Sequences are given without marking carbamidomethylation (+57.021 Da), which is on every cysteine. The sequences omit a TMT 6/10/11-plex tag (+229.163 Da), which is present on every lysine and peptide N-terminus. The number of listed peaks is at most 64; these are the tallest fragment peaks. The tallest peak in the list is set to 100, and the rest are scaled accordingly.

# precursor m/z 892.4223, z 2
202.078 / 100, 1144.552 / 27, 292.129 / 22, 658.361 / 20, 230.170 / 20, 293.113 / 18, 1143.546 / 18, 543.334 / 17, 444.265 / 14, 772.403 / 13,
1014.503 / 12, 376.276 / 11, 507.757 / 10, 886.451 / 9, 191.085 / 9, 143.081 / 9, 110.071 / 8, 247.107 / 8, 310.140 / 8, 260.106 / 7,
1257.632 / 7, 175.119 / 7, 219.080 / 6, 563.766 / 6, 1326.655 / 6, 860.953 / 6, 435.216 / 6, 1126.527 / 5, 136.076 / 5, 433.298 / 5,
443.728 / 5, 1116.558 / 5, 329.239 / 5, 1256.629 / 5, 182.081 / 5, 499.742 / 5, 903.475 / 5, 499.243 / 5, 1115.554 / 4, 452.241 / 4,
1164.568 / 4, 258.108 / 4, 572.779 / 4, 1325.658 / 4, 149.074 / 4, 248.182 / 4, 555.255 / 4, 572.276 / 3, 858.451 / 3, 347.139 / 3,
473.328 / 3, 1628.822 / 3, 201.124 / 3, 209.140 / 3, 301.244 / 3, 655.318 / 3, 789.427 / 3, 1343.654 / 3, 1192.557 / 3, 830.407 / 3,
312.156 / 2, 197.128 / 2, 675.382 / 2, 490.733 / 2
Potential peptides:
#1 VDVDNNQEISMQY | very high
Modifications: only the fixed ones
Formula: C72[13C]4H119N18[15N]O28S
Monoisotopic mass: 1782.8297 Da
Precursor error: +0.2 ppm
Bonds covered: 12 of 12
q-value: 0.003
Neutral mass: 1782.830 Da
Residues the ladder does not order: none
Annotation: 136.076 imm. Y | 182.081 y1 | 230.170 tag ion | 292.129 y2-H2O | 293.113 y2-NH3 | 301.244 a1 | 310.140 y2 | 329.239 b1 | 347.139 internal SMQ | 444.265 b2 | 543.334 b3 | 658.361 b4 | 772.403 b5 | 858.451 a6 | 886.451 b6 | 1014.503 b7 | 1115.554 a8 | 1116.558 a8 iso1 | 1126.527 b8-NH3 | 1143.546 b8 | 1256.629 b9 | 1257.632 b9 iso1 | 1325.658 b10-H2O | 1326.655 b10-H2O iso1 | 1343.654 b10

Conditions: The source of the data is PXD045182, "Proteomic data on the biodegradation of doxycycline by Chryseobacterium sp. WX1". Derived from Chryseobacterium sp. P567. Conditions of this sample: strain: WX1; material: cells; time: 24 h; medium: doxycycline degradation medium. The digesting enzyme was trypsin. Data were collected with HCD fragmentation on Orbitrap Exploris 480.